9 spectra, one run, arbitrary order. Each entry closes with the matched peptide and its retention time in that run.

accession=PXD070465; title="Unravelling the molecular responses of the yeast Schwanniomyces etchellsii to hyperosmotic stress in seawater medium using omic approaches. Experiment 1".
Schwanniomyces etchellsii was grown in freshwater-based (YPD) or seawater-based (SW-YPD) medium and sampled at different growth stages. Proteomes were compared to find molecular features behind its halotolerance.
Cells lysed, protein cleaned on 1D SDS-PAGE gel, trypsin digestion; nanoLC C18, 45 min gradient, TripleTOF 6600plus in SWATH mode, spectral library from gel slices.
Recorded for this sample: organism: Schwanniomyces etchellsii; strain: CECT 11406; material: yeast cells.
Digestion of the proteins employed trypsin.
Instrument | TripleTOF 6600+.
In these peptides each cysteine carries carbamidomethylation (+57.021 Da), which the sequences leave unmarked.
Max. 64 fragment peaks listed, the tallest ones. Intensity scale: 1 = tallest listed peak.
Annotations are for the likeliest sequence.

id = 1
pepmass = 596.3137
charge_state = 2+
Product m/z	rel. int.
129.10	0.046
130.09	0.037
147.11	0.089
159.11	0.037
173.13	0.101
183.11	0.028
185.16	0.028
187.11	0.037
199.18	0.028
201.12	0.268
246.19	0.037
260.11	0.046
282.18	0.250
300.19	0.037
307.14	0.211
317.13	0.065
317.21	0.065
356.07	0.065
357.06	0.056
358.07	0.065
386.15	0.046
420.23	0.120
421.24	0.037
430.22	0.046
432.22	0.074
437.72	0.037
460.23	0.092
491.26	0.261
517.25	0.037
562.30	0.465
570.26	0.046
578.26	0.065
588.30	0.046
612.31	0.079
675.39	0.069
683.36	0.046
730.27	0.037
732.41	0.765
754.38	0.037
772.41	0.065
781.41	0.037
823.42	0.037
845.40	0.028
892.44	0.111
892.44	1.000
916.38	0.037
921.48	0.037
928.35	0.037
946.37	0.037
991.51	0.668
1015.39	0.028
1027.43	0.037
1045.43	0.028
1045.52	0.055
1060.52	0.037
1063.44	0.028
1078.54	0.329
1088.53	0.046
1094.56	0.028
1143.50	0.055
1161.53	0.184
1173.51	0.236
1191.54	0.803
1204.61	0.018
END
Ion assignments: y1 (147.11), y2 (307.14), y3 (420.23), y4 (491.26), y5 (562.30), y6 (675.39), y7 (732.41), y8 (892.44), y9 (991.51), y10 (1078.54), b2 (201.12), b3 (300.19), b4 (460.23), b5 (517.25), b8 (772.41), b10 (1045.52), y1-NH3 (130.09), y10-H2O (1060.52), b2-H2O (183.11), b3-H2O (282.18), b6-H2O (612.31), b7-H2O (683.36), b8-H2O (754.38), a2 (173.13), internal-SV-CO (159.11), internal-SV (187.11), internal-VC (260.11)
Top candidate: LSVCGIAAICK
Match probability: 99%
Retention time: 21.3 min

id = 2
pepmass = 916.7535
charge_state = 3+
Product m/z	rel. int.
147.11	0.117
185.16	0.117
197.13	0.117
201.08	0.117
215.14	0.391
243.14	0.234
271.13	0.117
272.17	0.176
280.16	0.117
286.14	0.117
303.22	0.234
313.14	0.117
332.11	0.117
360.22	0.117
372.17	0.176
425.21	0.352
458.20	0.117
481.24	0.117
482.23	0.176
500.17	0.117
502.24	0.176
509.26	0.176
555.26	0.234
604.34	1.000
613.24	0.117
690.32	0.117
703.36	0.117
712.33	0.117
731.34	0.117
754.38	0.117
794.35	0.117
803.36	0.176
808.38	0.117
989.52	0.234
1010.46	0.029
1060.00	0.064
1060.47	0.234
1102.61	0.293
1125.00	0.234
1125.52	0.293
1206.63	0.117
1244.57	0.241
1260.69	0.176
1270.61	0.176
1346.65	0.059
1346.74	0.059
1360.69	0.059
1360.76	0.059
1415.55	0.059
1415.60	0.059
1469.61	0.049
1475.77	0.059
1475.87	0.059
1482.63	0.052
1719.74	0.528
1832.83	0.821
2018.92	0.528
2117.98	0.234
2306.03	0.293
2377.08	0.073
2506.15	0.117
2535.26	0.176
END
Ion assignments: y1 (147.11), y4 (360.22), y6 (604.34), y15++ (803.36), y16 (1719.74), y17 (1832.83), y18 (2018.92), y19 (2117.98), y20++ (1125.00), y21 (2306.03), y22 (2377.08), y23 (2506.15), b2 (243.14), b3 (372.17), y15-H2O++ (794.35), y23-H2O++ (1244.57), b4-H2O (425.21), b5-H2O (482.23), b7-H2O (712.33), b10-H2O (1125.52), a2 (215.14)
Top candidate: EIEAGMVWINSSNDSDCHVPFGGVK
Match probability: 99%
Retention time: 27.9 min

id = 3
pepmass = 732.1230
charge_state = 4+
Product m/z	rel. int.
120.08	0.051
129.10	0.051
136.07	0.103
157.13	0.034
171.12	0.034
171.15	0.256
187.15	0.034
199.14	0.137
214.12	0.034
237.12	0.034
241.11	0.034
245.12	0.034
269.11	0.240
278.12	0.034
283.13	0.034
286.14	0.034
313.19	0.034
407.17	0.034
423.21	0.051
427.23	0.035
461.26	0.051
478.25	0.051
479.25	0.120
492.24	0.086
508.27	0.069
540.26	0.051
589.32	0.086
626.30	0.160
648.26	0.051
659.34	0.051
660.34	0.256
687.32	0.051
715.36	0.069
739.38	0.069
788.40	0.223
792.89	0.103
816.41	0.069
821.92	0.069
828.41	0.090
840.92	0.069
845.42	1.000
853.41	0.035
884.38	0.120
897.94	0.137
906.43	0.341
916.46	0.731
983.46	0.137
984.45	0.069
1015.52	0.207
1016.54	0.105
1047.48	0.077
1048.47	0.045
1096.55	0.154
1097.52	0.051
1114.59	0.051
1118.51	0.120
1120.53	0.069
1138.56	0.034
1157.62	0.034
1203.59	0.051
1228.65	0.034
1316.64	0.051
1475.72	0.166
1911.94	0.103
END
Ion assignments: y5 (589.32), y6 (660.34), y8 (788.40), y9 (845.42), y9++ (423.21), y10 (916.46), y11 (1015.52), y11++ (508.27), y12 (1114.59), y13 (1228.65), y23+++ (816.41), b2 (269.11), b4 (479.25), b5 (626.30), b7 (884.38), b8 (983.46), b8++ (492.24), b9 (1096.55), b13++ (792.89), b15++ (906.43), y9-NH3 (828.41), b14-NH3++ (840.92), b15-NH3++ (897.94), a2 (241.11), internal-VV (199.14), internal-NV (214.12), internal-NVV (313.19), F immonium (120.08)
Top candidate: HMPIFEEVLKMDNLNVVAGGAAQNTAR
Match probability: 99%
Retention time: 32.5 min

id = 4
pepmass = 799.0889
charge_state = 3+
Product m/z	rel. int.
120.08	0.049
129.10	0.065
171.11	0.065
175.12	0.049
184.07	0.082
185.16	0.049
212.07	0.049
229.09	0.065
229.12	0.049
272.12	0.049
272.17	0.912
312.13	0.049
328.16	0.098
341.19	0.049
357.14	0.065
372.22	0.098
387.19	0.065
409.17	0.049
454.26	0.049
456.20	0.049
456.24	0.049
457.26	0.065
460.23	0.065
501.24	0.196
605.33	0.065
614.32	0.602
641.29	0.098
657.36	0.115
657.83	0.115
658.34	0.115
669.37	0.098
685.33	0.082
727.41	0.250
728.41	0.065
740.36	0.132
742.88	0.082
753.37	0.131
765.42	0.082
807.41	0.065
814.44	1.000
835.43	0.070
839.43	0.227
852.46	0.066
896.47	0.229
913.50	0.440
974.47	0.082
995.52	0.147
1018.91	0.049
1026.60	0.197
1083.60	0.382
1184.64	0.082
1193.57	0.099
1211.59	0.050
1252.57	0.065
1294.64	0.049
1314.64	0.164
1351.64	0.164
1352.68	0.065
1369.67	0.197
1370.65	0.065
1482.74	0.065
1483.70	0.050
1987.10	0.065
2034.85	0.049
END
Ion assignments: y1 (175.12), y2 (272.17), y3 (387.19), y4 (501.24), y5 (614.32), y6 (727.41), y7 (814.44), y8 (913.50), y8++ (457.26), y9 (1026.60), y10 (1083.60), y11 (1184.64), b5 (641.29), b6 (740.36), b7 (839.43), b9 (995.52), b11 (1211.59), b13 (1369.67), b13++ (685.33), b14 (1482.74), y8-NH3 (896.47), b11-H2O (1193.57), b12-H2O (1294.64), b13-H2O (1351.64), internal-GL (171.11), internal-GVD (272.12), internal-LLND (456.24), F immonium (120.08)
Top candidate: SFYKDVVGVDTTGLVSLLNDPR
Match probability: 99%
Retention time: 34.1 min

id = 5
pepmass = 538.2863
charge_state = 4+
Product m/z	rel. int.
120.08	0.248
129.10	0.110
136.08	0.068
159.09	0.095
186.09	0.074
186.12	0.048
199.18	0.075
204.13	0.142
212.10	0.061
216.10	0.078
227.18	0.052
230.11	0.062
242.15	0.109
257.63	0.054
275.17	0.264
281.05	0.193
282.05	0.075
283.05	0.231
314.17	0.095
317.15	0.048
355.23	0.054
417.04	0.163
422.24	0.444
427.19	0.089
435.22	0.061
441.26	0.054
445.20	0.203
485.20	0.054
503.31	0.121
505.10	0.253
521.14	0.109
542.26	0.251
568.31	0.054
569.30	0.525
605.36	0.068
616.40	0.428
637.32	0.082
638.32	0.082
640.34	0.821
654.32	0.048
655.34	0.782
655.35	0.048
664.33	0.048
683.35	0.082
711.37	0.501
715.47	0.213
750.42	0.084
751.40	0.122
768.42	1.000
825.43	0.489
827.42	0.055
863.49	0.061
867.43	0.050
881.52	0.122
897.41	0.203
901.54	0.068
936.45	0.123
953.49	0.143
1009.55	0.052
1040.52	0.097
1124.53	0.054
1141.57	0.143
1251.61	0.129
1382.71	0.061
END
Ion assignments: y2 (204.13), y3 (275.17), y4 (422.24), y5 (569.30), y6 (640.34), y9 (825.43), y10 (953.49), y11 (1040.52), y12 (1141.57), b4 (445.20), b5 (542.26), b6 (655.34), b7 (768.42), b8 (881.52), b8++ (441.26), b9 (1009.55), b13 (1382.71), y1-H2O (129.10), y2-H2O (186.12), y10-NH3 (936.45), y12-NH3 (1124.53), y13-H2O (1251.61), b4-H2O (427.19), b6-H2O (637.32), b6-NH3 (638.32), b7-H2O (750.42), b7-NH3 (751.40), b8-H2O (863.49), b13-NH3++ (683.35), b14-H2O++ (711.37), internal-II-CO (199.18), internal-SQ (216.10), internal-II (227.18), internal-LQ (242.15), internal-QTS (317.15), internal-ILQ (355.23), F immonium (120.08)
Top candidate: DNKSPIILQTSQGGAAFFAGK
Match probability: 99%
Retention time: 25.9 min

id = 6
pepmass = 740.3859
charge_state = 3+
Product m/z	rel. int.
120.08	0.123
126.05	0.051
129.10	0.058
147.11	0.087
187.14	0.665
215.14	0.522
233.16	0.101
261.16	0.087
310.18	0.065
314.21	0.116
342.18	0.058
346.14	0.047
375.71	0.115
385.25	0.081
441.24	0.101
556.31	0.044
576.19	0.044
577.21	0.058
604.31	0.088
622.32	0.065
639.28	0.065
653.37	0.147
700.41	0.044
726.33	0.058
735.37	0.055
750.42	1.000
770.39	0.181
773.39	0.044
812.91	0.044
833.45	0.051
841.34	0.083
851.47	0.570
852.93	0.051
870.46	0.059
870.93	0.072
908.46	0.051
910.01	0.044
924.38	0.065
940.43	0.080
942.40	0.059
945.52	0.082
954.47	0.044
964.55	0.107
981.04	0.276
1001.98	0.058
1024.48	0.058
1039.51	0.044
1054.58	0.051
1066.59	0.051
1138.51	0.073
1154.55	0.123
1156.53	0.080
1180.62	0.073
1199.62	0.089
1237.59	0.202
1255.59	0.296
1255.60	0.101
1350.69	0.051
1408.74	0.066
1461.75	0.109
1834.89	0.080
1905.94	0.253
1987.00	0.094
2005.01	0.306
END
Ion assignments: y1 (147.11), y2 (310.18), y4 (556.31), y5 (653.37), y6 (750.42), y6++ (375.71), y7 (851.47), y8 (964.55), y10 (1180.62), y12 (1408.74), y13++ (773.39), y16 (1834.89), y17 (1905.94), y18 (2005.01), b2 (215.14), b3 (314.21), b4 (385.25), b10 (1039.51), b11 (1154.55), b12 (1255.60), b14++ (735.37), y1-H2O (129.10), y7-H2O (833.45), y18-H2O (1987.00), b12-H2O (1237.59), b13-H2O (1350.69), a2 (187.14), internal-PPF (342.18), internal-PPFVY (604.31), F immonium (120.08)
Top candidate: TLVAMGTHDLDTLTPPFVYK
Match probability: 99%
Retention time: 31.1 min

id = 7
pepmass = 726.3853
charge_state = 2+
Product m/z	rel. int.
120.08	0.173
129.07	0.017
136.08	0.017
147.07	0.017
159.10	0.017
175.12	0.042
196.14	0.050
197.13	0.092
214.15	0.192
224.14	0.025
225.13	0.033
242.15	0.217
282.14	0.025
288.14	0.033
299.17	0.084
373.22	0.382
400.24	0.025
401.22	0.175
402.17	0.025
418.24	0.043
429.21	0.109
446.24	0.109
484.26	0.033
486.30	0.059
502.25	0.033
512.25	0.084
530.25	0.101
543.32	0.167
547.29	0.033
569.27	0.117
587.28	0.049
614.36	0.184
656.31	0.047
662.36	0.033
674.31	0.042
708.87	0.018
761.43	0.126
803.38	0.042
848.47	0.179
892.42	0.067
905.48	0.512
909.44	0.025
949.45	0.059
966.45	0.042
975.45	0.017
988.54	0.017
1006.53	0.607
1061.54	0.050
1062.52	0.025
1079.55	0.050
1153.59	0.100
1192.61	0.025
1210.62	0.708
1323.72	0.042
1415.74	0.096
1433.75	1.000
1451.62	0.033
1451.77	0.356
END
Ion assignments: y1 (175.12), y3 (373.22), y4 (486.30), y5 (543.32), y6 (614.36), y7 (761.43), y8 (848.47), y9 (905.48), y10 (1006.53), y11 (1153.59), y12 (1210.62), y13 (1323.72), y13++ (662.36), b2 (242.15), b3 (299.17), b4 (446.24), b5 (547.29), b9 (909.44), b10 (966.45), b11 (1079.55), y10-H2O (988.54), y12-H2O (1192.61), b2-H2O (224.14), b2-NH3 (225.13), b3-NH3 (282.14), b4-NH3 (429.21), b5-NH3 (530.25), b6-NH3 (587.28), b7-NH3 (674.31), b9-NH3 (892.42), b10-NH3 (949.45), b11-H2O (1061.54), b11-NH3 (1062.52), a2 (214.15), a4 (418.24), precursor (1451.77), F immonium (120.08)
Top candidate: QLGFTGSFAGLPTR
Match probability: 99%
Retention time: 27.1 min

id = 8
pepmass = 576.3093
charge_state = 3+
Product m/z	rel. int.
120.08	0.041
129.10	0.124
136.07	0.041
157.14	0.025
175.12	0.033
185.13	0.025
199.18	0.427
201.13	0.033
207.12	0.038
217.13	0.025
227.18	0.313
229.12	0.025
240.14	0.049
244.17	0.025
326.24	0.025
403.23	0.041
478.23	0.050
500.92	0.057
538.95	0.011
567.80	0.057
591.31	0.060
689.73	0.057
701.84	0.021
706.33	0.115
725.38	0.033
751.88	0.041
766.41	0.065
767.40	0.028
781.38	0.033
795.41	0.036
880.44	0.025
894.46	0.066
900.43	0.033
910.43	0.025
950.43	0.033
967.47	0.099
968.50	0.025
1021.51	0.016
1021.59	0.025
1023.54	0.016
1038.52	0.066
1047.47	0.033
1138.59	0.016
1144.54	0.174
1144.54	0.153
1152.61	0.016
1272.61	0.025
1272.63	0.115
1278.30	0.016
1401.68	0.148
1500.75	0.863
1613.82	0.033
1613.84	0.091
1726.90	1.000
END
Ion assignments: y1 (175.12), y4 (478.23), y5 (591.31), y6 (706.33), y8 (900.43), y9 (1047.47), y10 (1144.54), y11 (1272.63), y12 (1401.68), y13 (1500.75), y13+++ (500.92), y14 (1613.82), b2 (227.18), b3 (326.24), b9 (1021.59), a2 (199.18), precursor (1726.90), internal-VE (229.12), F immonium (120.08)
Top candidate: LIVEKPFGHDLESSR
Match probability: 99%
Retention time: 15.8 min

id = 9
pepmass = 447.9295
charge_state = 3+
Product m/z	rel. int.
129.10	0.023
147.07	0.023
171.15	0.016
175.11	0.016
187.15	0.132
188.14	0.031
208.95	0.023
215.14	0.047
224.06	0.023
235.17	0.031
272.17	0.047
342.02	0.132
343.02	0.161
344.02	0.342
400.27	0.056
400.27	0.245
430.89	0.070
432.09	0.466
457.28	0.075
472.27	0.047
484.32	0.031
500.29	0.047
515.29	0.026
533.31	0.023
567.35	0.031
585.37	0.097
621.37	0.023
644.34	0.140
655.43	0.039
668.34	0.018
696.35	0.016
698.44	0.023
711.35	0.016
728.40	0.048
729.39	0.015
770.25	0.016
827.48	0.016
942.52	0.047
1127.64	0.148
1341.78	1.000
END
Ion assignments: y3 (400.27), y4 (515.29), y5 (644.34), y8++ (500.29), y9 (1127.64), b2 (215.14), b4 (472.27), b5 (585.37), b6 (698.44), b7 (827.48), b8 (942.52), y1-H2O (129.10), b5-H2O (567.35), a2 (187.15)
Top candidate: TIKELIEDPRK
Match probability: 99%
Retention time: 13.5 min